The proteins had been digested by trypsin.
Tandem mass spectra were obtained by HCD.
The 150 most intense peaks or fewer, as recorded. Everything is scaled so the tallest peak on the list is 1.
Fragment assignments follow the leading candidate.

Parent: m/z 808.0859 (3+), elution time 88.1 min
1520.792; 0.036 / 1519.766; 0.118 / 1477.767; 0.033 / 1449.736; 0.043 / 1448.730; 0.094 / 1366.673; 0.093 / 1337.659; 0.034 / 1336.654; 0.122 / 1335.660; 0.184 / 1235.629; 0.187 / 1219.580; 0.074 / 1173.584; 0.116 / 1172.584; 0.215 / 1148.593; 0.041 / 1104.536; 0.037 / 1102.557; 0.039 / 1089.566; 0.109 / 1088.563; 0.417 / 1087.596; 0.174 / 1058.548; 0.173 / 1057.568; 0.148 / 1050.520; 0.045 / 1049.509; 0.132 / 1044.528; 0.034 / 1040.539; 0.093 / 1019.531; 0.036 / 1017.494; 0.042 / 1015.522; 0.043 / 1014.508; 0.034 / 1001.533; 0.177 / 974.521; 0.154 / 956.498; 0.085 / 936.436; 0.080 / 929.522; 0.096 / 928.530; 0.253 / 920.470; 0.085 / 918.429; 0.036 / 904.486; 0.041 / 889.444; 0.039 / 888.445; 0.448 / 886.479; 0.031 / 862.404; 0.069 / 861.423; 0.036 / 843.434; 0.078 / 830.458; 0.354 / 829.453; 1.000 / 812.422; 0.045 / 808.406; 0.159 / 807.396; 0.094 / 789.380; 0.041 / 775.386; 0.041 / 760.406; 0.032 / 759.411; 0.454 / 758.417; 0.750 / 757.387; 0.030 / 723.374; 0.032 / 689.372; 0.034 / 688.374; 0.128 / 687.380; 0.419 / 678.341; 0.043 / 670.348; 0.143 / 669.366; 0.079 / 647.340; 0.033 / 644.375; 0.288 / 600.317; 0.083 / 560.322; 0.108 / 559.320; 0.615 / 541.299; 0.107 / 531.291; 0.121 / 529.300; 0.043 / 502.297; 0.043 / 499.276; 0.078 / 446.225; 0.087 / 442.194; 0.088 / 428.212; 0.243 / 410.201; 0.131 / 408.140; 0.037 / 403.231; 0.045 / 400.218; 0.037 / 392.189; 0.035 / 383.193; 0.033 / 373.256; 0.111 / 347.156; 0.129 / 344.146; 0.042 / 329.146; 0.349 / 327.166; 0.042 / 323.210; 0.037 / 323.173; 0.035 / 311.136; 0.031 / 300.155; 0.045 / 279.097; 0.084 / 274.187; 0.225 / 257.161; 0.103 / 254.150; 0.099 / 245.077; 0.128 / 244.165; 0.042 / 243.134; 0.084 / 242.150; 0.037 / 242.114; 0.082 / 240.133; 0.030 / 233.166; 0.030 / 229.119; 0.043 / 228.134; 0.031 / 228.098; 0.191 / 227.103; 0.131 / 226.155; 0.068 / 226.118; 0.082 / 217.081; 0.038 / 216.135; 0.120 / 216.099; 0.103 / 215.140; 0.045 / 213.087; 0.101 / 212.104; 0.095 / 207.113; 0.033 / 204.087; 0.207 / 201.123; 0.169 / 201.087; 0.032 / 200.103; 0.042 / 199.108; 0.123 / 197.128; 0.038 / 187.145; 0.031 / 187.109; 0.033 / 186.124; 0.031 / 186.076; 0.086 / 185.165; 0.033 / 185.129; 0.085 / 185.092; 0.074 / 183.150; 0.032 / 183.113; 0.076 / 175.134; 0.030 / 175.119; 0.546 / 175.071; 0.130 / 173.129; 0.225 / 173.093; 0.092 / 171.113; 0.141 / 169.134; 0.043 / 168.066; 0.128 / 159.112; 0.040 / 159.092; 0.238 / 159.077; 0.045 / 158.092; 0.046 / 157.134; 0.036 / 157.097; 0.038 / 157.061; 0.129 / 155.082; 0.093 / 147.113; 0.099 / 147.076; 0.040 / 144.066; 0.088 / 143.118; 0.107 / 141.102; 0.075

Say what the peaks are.
| m/z | ion |
|---|---|
| 175.119 | y1 +R |
| 274.187 | y2 +V |
| 373.256 | y3 +V |
| 502.297 | y4 +E |
| 559.320 | y5 +G |
| 687.380 | y6 +Q |
| 758.417 | y7 +A |
| 829.453 | y8 +A |
| 928.530 | y9 +V |
| 1057.568 | y10 +E |
| 1172.584 | y11 +D |
| 1335.660 | y12 +Y |
| 1448.730 | y13 +L |
| 1519.766 | y14 +A |
| 175.071 | b2 +SS |
| 347.156 | b4 +AT |
| 446.225 | b5 +V |
| 775.386 | b8 +LES |
| 974.521 | b10 +KA |
| 1087.596 | b11 +L |
| 158.092 | y1-NH3 |
| 257.161 | y2-NH3 |
| 669.366 | y6-H2O |
| 812.422 | y8-NH3 |
| 1040.539 | y10-NH3 |
| 157.061 | b2-H2O |
| 228.098 | b3-H2O |
| 329.146 | b4-H2O |
| 428.212 | b5-H2O |
| 541.299 | b6-H2O |
| 670.348 | b7-H2O |
| 956.498 | b10-H2O |
| 147.076 | a2 |
| 143.118 | int. VA-CO |
| 155.082 | int. AT-H2O |
| 157.134 | int. AL-CO |
| 159.077 | int. SA |
| 171.113 | int. VA |
| 173.093 | int. AT |
| 173.129 | int. TV-CO |
| 183.113 | int. TV-H2O |
| 185.129 | int. AL |
| 200.103 | int. AQ |
| 201.123 | int. TV |
| 215.140 | int. LE-CO |
| 216.135 | int. SK |
| 217.081 | int. ES |
| 229.119 | int. EV |
| 242.150 | int. VAA |
| 243.134 | int. LE |
| 245.077 | int. DE |
| 279.097 | int. YD |
| 300.155 | int. EVA |
| 344.146 | int. DEV |
| 408.140 | int. YDE |
| 560.322 | y5 13C |
| 830.458 | y8 13C |
| 1173.584 | y11 13C |
| 1336.654 | y12 13C |
| 1337.659 | y12 13C2 |
| 1449.736 | y13 13C |

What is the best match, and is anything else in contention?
{"SSATVLESKALYDEVAAQGEVVR": "confident"}